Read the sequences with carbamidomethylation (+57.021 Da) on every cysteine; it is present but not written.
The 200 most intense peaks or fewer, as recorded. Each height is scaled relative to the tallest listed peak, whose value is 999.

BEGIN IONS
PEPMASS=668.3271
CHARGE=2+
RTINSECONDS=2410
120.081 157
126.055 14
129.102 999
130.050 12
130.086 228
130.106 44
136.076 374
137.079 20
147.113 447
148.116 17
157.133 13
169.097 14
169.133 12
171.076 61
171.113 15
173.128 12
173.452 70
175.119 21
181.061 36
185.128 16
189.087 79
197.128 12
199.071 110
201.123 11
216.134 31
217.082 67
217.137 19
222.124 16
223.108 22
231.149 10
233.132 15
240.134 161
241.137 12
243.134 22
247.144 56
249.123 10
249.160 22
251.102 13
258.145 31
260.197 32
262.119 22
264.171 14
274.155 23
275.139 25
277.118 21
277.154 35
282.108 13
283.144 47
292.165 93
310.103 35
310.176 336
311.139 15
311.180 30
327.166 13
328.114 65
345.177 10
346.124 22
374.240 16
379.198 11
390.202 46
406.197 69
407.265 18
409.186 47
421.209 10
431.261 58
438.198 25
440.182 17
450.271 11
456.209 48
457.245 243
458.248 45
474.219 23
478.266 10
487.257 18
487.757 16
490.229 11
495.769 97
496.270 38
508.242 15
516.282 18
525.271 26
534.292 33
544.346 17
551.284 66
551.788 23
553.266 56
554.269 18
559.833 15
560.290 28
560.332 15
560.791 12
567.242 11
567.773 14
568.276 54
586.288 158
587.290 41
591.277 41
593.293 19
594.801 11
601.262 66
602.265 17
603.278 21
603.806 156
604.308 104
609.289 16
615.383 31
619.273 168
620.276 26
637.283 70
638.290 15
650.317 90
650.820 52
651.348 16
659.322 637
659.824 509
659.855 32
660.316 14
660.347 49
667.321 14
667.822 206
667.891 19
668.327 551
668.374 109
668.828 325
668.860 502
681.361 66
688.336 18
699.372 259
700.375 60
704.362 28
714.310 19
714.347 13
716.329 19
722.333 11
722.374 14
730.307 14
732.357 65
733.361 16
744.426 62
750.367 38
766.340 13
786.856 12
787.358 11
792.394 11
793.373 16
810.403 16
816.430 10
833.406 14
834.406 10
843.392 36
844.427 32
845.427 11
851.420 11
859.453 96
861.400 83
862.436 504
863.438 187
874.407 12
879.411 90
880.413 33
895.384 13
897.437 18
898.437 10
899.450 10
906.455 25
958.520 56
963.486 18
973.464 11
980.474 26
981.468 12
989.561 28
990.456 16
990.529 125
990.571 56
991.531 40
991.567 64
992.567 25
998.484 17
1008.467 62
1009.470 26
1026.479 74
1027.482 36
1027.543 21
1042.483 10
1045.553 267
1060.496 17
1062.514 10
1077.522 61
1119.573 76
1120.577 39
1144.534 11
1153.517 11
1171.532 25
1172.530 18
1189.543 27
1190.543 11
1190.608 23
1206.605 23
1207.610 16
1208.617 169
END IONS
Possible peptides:
1. ESEKYLEFYK: 0.99
Formula: C63H90N12O20 | Monoisotopic mass: 1334.6394 Da | Error: +0.2 ppm | Explained intensity: 71% | Cleavages seen: 9 of 9 | From protein: Chaperone protein HtpG (htpG, A0AA86AMI3) | Neutral mass: 1334.640 Da | Residues the ladder does not order: none
Identified fragments: imm F (120.081), y1-18 (129.102), y1-17 (130.086), y1-18+i (130.106), imm Y (136.076), imm Y+i (137.079), y1 (147.113), y1+i (148.116), a2 (189.087), b2-18 (199.071), b2 (217.082), EK-18 internal (240.134), EK-18 internal+i (241.137), LE internal (243.134), EF-28 internal (249.123), YL-28 internal (249.160), EK internal (258.145), EF internal (277.118), YL internal (277.154), FY-28 internal (283.144), y2 (310.176), FY internal (311.139), y2+i (311.180), SEK-18 internal (327.166), b3-18 (328.114), SEK internal (345.177), b3 (346.124), LEF internal (390.202), YLE internal (406.197), EKY internal (421.209), EFY internal (440.182), b4-18 (456.209), y3 (457.245), y3+i (458.248), b4 (474.219), y7-17(2+) (487.257), y7-17(2+)+i (487.757), y7(2+) (495.769), y7(2+)+i (496.270), SEKY internal (508.242), EKYL internal (534.292), y8-18(2+) (551.284), y8-18(2+)+i (551.788), YLEF internal (553.266), YLEF internal+i (554.269), y8(2+) (560.290), y8(2+)+i (560.791), y4-18 (568.276), y4 (586.288), y4+i (587.290), y9-18(2+) (594.801), y9(2+) (603.806), y9(2+)+i (604.308), a5 (609.289), b5-18 (619.273), b5-18+i (620.276), b5 (637.283), b5+i (638.290), prec-18(2+) (659.322), prec-18(2+)+i (659.824), prec(2+) (668.327), prec(2+)+i (668.828), y5-18 (681.361), y5 (699.372), y5+i (700.375), a6 (722.374), b6-18 (732.357), b6-18+i (733.361), b6 (750.367), y6-18 (844.427), y6-18+i (845.427), a7 (851.420), b7-18 (861.400), y6 (862.436), y6+i (863.438), b7 (879.411), b7+i (880.413), y7 (990.529), y7+i (991.531), a8 (998.484), b8-18 (1008.467), b8-18+i (1009.470), b8 (1026.479), b8+i (1027.482), y8 (1119.573), y8+i (1120.577), b9-18 (1171.532), b9-18+i (1172.530), b9 (1189.543), b9+i (1190.543), y9 (1206.605), y9+i (1207.610)
Probable co-eluting peptide: KYSVDEALGNIK [z=2] - y2 (260.197), b2 (292.165), y3 (374.240), b3 (379.198), y4 (431.261), b4 (478.266), y5 (544.346), b5 (593.293), y6 (615.383), b6 (722.333), y7 (744.426), b7 (793.373), y8 (859.453), b8 (906.455), y9 (958.520), y10 (1045.553), b10 (1077.522), b11 (1190.608), y11 (1208.617)

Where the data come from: Species listed for the study: Sulfurospirillum multivorans and Sulfurospirillum cavolei NBRC 109482. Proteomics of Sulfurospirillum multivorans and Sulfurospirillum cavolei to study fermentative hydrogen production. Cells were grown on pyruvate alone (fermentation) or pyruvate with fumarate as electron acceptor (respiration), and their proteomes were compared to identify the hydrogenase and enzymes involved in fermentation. Recorded for this sample: material: cells; extract: crude extract, short SDS gel cleanup. For digestion, trypsin was used. Run on Orbitrap Fusion, fragmented with HCD.